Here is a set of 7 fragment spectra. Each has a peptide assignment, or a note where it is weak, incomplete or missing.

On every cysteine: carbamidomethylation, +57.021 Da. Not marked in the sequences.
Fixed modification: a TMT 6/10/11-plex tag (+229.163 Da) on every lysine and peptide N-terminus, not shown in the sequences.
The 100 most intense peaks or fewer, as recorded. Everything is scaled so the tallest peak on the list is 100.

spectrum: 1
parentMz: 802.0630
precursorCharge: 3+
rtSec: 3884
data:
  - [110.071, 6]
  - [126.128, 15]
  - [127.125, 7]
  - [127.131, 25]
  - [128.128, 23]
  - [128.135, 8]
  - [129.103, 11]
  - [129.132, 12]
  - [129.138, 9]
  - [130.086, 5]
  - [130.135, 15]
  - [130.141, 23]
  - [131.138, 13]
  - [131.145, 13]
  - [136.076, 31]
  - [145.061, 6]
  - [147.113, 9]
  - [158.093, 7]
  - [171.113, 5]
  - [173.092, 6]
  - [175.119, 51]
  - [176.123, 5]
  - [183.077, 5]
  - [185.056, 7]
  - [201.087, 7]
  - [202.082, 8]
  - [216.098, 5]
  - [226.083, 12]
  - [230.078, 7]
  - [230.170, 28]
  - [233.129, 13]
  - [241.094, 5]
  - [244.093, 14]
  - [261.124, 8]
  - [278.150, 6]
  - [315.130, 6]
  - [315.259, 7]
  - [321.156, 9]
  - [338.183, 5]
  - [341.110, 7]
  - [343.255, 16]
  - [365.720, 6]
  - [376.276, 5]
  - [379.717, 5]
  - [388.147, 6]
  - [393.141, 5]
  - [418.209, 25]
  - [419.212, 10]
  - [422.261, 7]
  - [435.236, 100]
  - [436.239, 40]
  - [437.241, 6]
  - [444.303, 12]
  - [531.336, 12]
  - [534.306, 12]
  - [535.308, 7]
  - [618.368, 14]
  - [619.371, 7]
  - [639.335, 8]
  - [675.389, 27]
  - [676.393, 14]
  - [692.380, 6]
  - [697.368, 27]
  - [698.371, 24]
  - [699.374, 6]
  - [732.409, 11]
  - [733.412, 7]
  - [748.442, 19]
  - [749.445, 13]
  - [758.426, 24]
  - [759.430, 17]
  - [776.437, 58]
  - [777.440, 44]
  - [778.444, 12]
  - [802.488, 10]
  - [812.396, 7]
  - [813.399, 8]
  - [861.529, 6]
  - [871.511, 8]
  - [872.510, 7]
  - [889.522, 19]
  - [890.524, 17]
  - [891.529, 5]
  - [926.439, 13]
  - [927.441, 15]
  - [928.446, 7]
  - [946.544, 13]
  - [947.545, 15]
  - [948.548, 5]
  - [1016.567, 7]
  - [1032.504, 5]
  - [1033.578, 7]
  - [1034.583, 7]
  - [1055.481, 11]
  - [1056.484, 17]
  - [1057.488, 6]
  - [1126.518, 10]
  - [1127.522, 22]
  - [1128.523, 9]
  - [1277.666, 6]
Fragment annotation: 175.119 y1, 338.183 y2, 435.236 y3, 534.306 y4, 697.368 y5, 812.396 y6, 926.439 y7, 1055.481 y8, 1126.518 y9, 343.255 b1, 444.303 b2, 531.336 b3, 618.368 b4, 675.389 b5, 776.437 b6, 889.522 b7, 946.544 b8, 1033.578 b9, 158.093 y1-NH3, 321.156 y2-NH3, 418.209 y3-NH3, 758.426 b6-H2O, 871.511 b7-H2O, 315.259 a1, 748.442 a6, 861.529 a7, 145.061 int(SG), 171.113 int(LG), 173.092 int(EA-CO), 183.077 int(EA-H2O), 201.087 int(EA), 202.082 int(SN), 216.098 int(NE-CO), 226.083 int(NE-H2O), 230.078 int(ND), 233.129 int(PY-CO), 244.093 int(NE), 261.124 int(PY), 315.130 int(NEA), 388.147 int(GSNE), 393.141 int(NDY), 136.076 Imm-Y, 230.170 whole tag, 126.128 tag reporter, 127.125 tag reporter, 127.131 tag reporter, 128.128 tag reporter, 128.135 tag reporter, 129.132 tag reporter, 129.138 tag reporter, 130.135 tag reporter, 130.141 tag reporter, 131.138 tag reporter, 131.145 tag reporter, 176.123 y1 M+1, 419.212 y3-NH3 M+1, 436.239 y3 M+1, 437.241 y3 M+2, 535.308 y4 M+1, 619.371 b4 M+1, 676.393 b5 M+1, 698.371 y5 M+1, 699.374 y5 M+2, 749.445 a6 M+1, 759.430 b6-H2O M+1, 777.440 b6 M+1, 778.444 b6 M+2, 813.399 y6 M+1, 872.510 b7-H2O M+1, 890.524 b7 M+1, 891.529 b7 M+2, 927.441 y7 M+1, 928.446 y7 M+2, 947.545 b8 M+1, 948.548 b8 M+2, 1034.583 b9 M+1, 1056.484 y8 M+1, 1057.488 y8 M+2, 1127.522 y9 M+1, 1128.523 y9 M+2
Proposed sequence: LTSSGTLGSNEAENDYVPYR selected as M+2
Chance of being right: 99%
Explained intensity: 90%; Bonds covered: 18 of 19; Order taken from the database: N10-E11

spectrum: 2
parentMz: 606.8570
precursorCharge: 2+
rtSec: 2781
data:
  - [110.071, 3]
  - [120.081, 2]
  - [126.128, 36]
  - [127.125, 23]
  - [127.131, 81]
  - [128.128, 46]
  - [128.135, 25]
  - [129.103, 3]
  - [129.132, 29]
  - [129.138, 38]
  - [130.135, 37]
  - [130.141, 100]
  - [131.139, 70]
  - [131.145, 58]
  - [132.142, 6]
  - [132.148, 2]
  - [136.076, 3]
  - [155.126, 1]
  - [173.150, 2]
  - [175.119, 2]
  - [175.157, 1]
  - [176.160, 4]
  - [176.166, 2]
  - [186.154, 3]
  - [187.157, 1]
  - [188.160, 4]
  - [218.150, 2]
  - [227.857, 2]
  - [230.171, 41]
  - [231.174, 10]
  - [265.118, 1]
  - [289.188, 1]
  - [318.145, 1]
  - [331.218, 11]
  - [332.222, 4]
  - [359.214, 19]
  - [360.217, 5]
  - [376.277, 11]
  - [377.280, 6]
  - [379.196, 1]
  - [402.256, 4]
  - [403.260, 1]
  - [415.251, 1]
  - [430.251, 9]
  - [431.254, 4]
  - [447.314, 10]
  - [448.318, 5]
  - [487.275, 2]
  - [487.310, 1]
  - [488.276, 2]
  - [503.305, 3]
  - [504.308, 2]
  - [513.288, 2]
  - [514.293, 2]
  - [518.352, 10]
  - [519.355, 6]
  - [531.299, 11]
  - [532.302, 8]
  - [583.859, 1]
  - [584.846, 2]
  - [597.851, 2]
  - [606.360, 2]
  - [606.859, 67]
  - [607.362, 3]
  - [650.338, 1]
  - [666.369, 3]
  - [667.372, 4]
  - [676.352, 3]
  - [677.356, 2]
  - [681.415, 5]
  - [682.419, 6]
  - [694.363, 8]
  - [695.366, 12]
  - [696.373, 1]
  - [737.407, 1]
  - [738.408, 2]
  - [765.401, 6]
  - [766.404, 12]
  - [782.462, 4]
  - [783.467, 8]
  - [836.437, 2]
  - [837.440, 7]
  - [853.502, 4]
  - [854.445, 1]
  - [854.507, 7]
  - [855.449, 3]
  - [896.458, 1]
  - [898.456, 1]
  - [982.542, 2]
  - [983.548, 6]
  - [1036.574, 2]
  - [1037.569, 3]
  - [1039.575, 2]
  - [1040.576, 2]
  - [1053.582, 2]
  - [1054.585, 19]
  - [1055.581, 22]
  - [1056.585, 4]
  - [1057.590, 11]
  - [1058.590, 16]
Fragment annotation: 376.277 y1, 447.314 y2, 518.352 y3, 681.415 y4, 782.462 y5, 853.502 y6, 359.214 b1, 430.251 b2, 531.299 b3, 694.363 b4, 765.401 b5, 836.437 b6, 513.288 b3-H2O, 676.352 b4-H2O, 331.218 a1, 402.256 a2, 503.305 a3, 666.369 a4, 737.407 a5, 606.360 p²⁺, 136.076 Imm-Y, 230.171 whole tag, 126.128 tag reporter, 127.125 tag reporter, 127.131 tag reporter, 128.128 tag reporter, 128.135 tag reporter, 129.132 tag reporter, 129.138 tag reporter, 130.135 tag reporter, 130.141 tag reporter, 131.139 tag reporter, 131.145 tag reporter, 132.142 tag reporter M+1, 132.148 tag reporter M+1, 231.174 whole tag M+1, 332.222 a1 M+1, 360.217 b1 M+1, 377.280 y1 M+1, 403.260 a2 M+1, 431.254 b2 M+1, 448.318 y2 M+1, 504.308 a3 M+1, 514.293 b3-H2O M+1, 519.355 y3 M+1, 532.302 b3 M+1, 606.859 p²⁺ M+1, 607.362 p²⁺ M+2, 667.372 a4 M+1, 677.356 b4-H2O M+1, 682.419 y4 M+1, 695.366 b4 M+1, 696.373 b4 M+2, 738.408 a5 M+1, 766.404 b5 M+1, 783.467 y5 M+1, 837.440 b6 M+1, 854.507 y6 M+1
Proposed sequence: EATYAAK selected as M+1
Chance of being right: 99%
Explained intensity: 87%; Bonds covered: 6 of 6; Order taken from the database: none

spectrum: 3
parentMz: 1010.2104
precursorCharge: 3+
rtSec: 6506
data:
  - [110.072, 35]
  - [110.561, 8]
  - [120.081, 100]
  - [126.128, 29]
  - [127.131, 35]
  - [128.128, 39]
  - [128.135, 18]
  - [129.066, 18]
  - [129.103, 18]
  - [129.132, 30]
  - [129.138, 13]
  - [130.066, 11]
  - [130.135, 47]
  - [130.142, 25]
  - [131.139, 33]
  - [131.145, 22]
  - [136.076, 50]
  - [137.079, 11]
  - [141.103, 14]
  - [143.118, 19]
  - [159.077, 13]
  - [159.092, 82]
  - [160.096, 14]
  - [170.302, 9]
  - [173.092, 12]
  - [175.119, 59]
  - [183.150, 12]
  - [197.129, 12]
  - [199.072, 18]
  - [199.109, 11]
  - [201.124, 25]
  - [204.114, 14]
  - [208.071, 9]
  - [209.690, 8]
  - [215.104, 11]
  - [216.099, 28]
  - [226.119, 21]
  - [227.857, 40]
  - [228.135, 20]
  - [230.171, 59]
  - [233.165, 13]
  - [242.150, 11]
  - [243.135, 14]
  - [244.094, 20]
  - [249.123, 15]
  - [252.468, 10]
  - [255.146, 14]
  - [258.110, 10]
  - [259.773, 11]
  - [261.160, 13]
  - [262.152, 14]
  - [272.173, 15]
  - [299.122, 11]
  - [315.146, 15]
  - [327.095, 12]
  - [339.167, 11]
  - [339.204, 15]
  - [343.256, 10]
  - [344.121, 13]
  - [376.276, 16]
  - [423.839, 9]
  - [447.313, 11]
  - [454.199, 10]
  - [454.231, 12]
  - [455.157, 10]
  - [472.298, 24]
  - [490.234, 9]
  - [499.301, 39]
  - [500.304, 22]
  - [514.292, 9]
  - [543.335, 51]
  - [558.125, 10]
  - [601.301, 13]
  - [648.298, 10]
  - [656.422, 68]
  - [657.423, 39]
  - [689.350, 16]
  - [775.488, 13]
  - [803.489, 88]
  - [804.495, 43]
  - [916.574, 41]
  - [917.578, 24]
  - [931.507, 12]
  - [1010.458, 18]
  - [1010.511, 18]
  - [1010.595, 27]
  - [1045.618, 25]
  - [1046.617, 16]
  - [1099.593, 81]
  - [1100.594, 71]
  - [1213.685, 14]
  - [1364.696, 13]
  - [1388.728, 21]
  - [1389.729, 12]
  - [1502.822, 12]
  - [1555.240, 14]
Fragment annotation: 175.119 y1, 272.173 y2, 499.301 y4, 931.507 y8, 1099.593 y10, 343.256 b1, 472.298 b2, 543.335 b3, 656.422 b4, 803.489 b5, 916.574 b6, 1045.618 b7, 1388.728 b10, 255.146 y2-NH3, 129.066 int(AG), 216.099 int(EN-CO), 226.119 int(PAG), 228.135 int(NL), 233.165 int(IF-CO), 242.150 int(QL), 243.135 int(LE), 244.094 int(EN), 261.160 int(IF), 315.146 int(WQ), 339.204 int(QLP), 344.121 int(NND), 490.234 int(LFDN), 601.301 int(PAGLFD), 120.081 Imm-F, 159.092 Imm-W, 230.171 whole tag, 126.128 tag reporter, 127.131 tag reporter, 128.128 tag reporter, 128.135 tag reporter, 129.132 tag reporter, 129.138 tag reporter, 130.135 tag reporter, 130.142 tag reporter, 131.139 tag reporter, 131.145 tag reporter, 160.096 Imm-W M+1, 500.304 y4 M+1, 657.423 b4 M+1, 804.495 b5 M+1, 917.578 b6 M+1, 1046.617 b7 M+1, 1100.594 y10 M+1, 1389.729 b10 M+1
Proposed sequence: LEAIFLENNDIWQLPAGLFDNLPR selected as M+1
Chance of being right: 99%
Explained intensity: 69%; Bonds covered: 13 of 23; Order taken from the database: N8-D10, I11-L14, P15-A16, G17-D20, N21-L22

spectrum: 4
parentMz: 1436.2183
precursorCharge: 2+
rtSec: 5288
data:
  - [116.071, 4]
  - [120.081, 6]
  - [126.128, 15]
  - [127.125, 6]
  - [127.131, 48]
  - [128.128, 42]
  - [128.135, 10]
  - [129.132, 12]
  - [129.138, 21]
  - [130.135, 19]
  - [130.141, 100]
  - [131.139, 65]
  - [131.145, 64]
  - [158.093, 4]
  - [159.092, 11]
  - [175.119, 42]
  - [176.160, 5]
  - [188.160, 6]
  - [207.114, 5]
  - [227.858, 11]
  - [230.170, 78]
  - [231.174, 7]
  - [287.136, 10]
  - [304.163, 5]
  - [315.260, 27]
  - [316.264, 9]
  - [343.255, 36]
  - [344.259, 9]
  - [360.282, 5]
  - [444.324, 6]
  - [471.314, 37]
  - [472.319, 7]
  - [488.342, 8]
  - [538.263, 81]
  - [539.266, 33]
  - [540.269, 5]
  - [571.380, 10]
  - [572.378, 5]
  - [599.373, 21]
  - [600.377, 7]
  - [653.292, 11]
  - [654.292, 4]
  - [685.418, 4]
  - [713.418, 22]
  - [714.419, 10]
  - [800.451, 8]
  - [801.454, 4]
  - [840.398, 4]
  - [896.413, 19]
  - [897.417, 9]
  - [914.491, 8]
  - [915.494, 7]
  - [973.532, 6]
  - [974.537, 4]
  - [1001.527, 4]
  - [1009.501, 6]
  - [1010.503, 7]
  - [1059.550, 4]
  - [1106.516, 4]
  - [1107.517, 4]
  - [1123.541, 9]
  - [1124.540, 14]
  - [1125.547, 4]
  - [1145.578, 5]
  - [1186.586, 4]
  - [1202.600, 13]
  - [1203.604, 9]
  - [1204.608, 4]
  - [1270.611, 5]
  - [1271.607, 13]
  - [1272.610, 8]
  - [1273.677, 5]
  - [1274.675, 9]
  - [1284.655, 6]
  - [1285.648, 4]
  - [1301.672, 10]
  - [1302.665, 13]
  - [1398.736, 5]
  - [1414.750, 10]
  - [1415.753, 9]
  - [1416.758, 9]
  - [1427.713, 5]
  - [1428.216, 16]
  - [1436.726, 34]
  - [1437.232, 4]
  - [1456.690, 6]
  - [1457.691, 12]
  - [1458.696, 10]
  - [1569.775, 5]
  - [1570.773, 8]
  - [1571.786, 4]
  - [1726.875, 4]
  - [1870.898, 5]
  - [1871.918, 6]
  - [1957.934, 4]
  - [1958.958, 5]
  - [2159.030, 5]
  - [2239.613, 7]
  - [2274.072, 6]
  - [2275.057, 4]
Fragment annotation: 175.119 y1, 304.163 y2, 538.263 y4, 653.292 y5, 896.413 y8, 1009.501 y9, 1123.541 y10, 1270.611 y11, 1456.690 y12, 1569.775 y13, 343.255 b1, 471.314 b2, 599.373 b3, 713.418 b4, 800.451 b5, 914.491 b6, 1001.527 b7, 1145.578 b9, 1202.600 b10, 1301.672 b11, 1414.750 b12, 158.093 y1-NH3, 287.136 y2-NH3, 1106.516 y10-NH3, 315.260 a1, 571.380 a3, 685.418 a4, 973.532 a7, 1273.677 a11, 120.081 Imm-F, 159.092 Imm-W, 230.170 whole tag, 126.128 tag reporter, 127.125 tag reporter, 127.131 tag reporter, 128.128 tag reporter, 128.135 tag reporter, 129.132 tag reporter, 129.138 tag reporter, 130.135 tag reporter, 130.141 tag reporter, 131.139 tag reporter, 131.145 tag reporter, 231.174 whole tag M+1, 316.264 a1 M+1, 344.259 b1 M+1, 472.319 b2 M+1, 539.266 y4 M+1, 540.269 y4 M+2, 572.378 a3 M+1, 600.377 b3 M+1, 654.292 y5 M+1, 714.419 b4 M+1, 801.454 b5 M+1, 897.417 y8 M+1, 915.494 b6 M+1, 974.537 a7 M+1, 1010.503 y9 M+1, 1107.517 y10-NH3 M+1, 1124.540 y10 M+1, 1125.547 y10 M+2, 1203.604 b10 M+1, 1204.608 b10 M+2, 1271.607 y11 M+1, 1272.610 y11 M+2, 1274.675 a11 M+1, 1302.665 b11 M+1, 1415.753 b12 M+1, 1416.758 b12 M+2, 1457.691 y12 M+1, 1458.696 y12 M+2, 1570.773 y13 M+1, 1571.786 y13 M+2
Proposed sequence: LQQNSNSGSGVLWFNIGSVDSFER selected as M+1
Chance of being right: 98%
Explained intensity: 87%; Bonds covered: 19 of 23; Order taken from the database: G8-S9, G17-V19, S21-F22

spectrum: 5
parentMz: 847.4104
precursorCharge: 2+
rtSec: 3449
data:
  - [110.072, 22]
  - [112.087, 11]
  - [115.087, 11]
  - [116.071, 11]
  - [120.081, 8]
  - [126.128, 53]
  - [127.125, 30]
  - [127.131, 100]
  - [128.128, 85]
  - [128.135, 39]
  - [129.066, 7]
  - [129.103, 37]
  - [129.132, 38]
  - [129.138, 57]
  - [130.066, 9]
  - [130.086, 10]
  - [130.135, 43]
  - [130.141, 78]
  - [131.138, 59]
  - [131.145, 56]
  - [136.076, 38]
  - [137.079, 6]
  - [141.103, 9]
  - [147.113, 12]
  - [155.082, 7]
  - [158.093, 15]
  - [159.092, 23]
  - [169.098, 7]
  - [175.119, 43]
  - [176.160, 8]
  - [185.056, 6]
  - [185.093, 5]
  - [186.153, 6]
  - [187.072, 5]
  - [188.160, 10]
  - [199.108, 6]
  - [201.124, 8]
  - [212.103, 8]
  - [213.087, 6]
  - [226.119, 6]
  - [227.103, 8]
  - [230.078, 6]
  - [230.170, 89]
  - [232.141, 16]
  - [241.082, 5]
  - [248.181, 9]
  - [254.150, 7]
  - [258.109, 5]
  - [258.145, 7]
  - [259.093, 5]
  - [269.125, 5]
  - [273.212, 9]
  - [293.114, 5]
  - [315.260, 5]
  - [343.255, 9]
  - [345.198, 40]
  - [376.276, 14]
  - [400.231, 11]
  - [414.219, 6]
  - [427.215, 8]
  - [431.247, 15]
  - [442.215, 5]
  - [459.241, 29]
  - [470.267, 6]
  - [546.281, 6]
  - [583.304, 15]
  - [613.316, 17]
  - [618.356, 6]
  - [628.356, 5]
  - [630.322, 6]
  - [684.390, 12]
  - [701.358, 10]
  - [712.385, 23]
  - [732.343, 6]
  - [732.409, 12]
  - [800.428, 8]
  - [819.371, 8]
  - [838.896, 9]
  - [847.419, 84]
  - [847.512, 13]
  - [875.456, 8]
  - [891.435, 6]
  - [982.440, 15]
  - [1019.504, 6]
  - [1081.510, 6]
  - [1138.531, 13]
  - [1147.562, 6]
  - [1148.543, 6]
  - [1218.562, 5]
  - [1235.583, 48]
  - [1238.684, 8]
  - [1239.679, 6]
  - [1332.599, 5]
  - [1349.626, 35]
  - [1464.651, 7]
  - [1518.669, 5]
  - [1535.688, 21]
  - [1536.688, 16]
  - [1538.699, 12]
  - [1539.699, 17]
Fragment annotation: 175.119 y1, 232.141 y2, 546.281 y4, 732.343 y6, 819.371 y7, 982.440 y8, 1081.510 y9, 1138.531 y10, 1235.583 y11, 1349.626 y12, 345.198 b1, 459.241 b2, 613.316 b4, 712.385 b5, 875.456 b6, 1019.504 b8, 1148.543 b9, 158.093 y1-NH3, 1218.562 y11-NH3, 1332.599 y12-NH3, 442.215 b2-NH3, 431.247 a2, 684.390 a5, 838.896 p-NH3²⁺, 155.082 int(PG), 187.072 int(GQ(+0.98)), 212.103 int(NP), 254.150 int(PGV), 269.125 int(NPG), 112.087 Imm-R-NH3, 136.076 Imm-Y, 159.092 Imm-W, 230.170 whole tag, 126.128 tag reporter, 127.125 tag reporter, 127.131 tag reporter, 128.128 tag reporter, 128.135 tag reporter, 129.132 tag reporter, 129.138 tag reporter, 130.135 tag reporter, 130.141 tag reporter, 131.138 tag reporter, 131.145 tag reporter, 137.079 Imm-Y M+1
Proposed sequence: DNPGVYSGQ(+0.98)WQGR
Chance of being right: 80%
Alternatives: DNPGVYSGQWQ(+0.98)GR - 15%

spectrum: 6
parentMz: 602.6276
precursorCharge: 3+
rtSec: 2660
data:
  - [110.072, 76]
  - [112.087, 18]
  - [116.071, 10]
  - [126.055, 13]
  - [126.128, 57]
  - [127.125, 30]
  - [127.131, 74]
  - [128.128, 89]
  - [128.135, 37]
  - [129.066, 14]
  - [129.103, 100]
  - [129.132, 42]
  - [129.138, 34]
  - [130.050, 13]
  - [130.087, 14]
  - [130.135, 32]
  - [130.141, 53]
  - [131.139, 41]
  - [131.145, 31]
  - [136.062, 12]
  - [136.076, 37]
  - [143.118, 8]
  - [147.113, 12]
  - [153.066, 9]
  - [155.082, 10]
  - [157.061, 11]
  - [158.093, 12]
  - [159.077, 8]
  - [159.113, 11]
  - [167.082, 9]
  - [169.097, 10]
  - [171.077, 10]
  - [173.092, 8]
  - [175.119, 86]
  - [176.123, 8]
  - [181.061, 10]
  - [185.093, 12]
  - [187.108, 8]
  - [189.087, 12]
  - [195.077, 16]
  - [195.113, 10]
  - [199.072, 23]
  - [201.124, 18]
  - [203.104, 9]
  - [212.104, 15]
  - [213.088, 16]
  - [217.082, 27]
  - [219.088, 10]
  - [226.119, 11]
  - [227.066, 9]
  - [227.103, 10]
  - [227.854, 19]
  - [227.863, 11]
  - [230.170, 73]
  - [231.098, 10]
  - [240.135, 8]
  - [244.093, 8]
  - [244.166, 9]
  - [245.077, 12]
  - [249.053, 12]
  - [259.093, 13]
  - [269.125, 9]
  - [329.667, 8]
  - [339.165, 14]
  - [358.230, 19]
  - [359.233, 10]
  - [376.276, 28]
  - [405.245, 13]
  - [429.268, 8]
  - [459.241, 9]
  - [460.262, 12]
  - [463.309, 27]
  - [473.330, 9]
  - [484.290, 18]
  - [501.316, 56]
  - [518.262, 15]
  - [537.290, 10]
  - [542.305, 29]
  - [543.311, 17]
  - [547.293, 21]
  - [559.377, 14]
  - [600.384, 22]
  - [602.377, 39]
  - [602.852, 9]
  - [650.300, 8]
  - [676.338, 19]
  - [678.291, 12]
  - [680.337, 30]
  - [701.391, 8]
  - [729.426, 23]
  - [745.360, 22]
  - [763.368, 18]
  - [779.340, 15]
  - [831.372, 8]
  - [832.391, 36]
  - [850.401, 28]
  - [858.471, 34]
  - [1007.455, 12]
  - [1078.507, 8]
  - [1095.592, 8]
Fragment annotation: 175.119 y1, 542.305 y5, 358.230 b1, 518.262 b2, 678.291 b3, 779.340 b4, 1007.455 b6, 158.093 y1-NH3, 650.300 a3, 112.087 Imm-R-NH3, 230.170 whole tag, 126.128 tag reporter, 127.125 tag reporter, 127.131 tag reporter, 128.128 tag reporter, 128.135 tag reporter, 129.132 tag reporter, 129.138 tag reporter, 130.135 tag reporter, 130.141 tag reporter, 131.139 tag reporter, 131.145 tag reporter, 176.123 y1 M+1, 359.233 b1 M+1, 543.311 y5 M+1
Proposed sequence: QCCTLDQQPAAQR selected as M+1
Chance of being right: 60%

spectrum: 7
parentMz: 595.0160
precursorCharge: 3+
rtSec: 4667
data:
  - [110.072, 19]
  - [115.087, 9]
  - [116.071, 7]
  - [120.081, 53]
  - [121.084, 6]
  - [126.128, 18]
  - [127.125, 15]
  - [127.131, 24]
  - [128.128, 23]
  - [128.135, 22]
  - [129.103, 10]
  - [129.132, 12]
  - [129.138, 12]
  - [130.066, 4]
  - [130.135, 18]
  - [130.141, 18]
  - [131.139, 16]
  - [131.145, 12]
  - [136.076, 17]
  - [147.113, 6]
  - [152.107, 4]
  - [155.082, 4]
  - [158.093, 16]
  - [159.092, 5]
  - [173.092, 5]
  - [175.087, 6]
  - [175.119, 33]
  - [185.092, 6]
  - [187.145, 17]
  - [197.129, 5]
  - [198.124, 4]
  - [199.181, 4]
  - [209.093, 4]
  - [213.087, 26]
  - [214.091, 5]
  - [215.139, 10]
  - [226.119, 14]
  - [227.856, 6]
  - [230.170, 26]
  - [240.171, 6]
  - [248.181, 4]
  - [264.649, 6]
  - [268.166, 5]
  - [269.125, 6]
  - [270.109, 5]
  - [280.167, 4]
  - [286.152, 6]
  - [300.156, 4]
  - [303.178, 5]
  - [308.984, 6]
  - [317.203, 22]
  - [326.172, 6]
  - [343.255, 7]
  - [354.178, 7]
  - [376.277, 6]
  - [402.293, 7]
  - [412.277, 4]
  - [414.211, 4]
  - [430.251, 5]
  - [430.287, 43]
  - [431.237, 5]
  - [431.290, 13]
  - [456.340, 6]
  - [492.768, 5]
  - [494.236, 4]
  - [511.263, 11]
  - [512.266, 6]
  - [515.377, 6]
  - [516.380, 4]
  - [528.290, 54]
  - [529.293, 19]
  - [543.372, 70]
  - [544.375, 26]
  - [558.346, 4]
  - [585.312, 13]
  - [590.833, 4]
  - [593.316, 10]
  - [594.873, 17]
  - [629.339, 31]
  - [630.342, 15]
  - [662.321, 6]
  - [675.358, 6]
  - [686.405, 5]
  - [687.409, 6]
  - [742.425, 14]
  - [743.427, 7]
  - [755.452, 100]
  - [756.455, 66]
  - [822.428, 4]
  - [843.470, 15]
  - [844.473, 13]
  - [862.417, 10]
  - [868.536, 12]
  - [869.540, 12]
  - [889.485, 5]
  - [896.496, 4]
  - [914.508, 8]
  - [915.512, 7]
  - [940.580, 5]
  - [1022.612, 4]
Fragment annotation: 175.119 y1, 303.178 y2, 431.237 y3, 528.290 y4, 264.649 y4²⁺, 629.339 y5, 742.425 y6, 843.470 y7, 914.508 y8, 317.203 b1, 430.287 b2, 543.372 b3, 755.452 b5, 868.536 b6, 158.093 y1-NH3, 286.152 y2-NH3, 414.211 y3-NH3, 511.263 y4-NH3, 896.496 y8-H2O, 412.277 b2-H2O, 1022.612 b8-H2O, 402.293 a2, 515.377 a3, 155.082 int(AT-H2O), 173.092 int(AT), 185.092 int(PD-CO), 187.145 int(TL-CO), 197.129 int(TL-H2O), 198.124 int(PQ-CO), 213.087 int(PD), 215.139 int(TL), 226.119 int(PQ), 300.156 int(DLA), 326.172 int(LPD), 354.178 int(PQQ), 230.170 whole tag, 126.128 tag reporter, 127.125 tag reporter, 127.131 tag reporter, 128.128 tag reporter, 128.135 tag reporter, 129.132 tag reporter, 129.138 tag reporter, 130.135 tag reporter, 130.141 tag reporter, 131.139 tag reporter, 131.145 tag reporter, 214.091 int(PD) M+1, 431.290 b2 M+1, 512.266 y4-NH3 M+1, 516.380 a3 M+1, 529.293 y4 M+1, 544.375 b3 M+1, 630.342 y5 M+1, 743.427 y6 M+1, 756.455 b5 M+1, 844.473 y7 M+1, 869.540 b6 M+1, 915.512 y8 M+1
Proposed sequence: SILPDLATLTPQQR selected as M+1
Chance of being right: 99%
Explained intensity: 75%; Bonds covered: 12 of 13; Order taken from the database: P4-D5

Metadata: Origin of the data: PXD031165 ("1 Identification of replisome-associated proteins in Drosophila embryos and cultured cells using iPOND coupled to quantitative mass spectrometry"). The sample was sourced from Drosophila melanogaster. Experimental condition: extract: iPOND streptavidin pull-down of EdU-labelled nascent chromatin; multiplexed conditions: EdU pulse and thymidine chase replicates. The enzyme used for digestion was trypsin. The spectra were recorded with HCD fragmentation.